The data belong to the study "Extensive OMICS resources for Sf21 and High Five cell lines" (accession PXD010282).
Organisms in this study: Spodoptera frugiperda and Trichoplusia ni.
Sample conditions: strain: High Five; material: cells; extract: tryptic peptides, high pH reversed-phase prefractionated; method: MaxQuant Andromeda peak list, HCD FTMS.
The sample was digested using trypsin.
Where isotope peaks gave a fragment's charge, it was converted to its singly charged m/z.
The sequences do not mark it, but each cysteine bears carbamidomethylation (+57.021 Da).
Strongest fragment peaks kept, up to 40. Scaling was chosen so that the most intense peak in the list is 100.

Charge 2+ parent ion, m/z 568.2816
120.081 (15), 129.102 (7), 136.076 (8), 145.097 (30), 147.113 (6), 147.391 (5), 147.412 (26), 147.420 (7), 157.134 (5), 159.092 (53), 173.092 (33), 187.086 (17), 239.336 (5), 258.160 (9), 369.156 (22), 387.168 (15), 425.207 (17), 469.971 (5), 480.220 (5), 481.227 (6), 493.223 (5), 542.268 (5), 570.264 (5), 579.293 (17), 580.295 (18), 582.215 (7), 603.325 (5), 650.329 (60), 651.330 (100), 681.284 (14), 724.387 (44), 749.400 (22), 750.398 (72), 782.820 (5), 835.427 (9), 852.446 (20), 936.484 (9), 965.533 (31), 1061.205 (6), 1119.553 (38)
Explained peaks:
650.329: y6
159.092: Imm-W
173.092: a2
369.156: b3-H2O
749.400: y7
579.293: y5
387.168: b3
480.220: y4
Sequence: EAWVAVSSMR
P(correct): 90%
Mods: none
Chemical formula: C49H78N14O15S
Monoisotopic mass: 1134.5492 Da
Intensity explained: 29%
Taxon: Trichoplusia ni
Observed mass: 1134.549 Da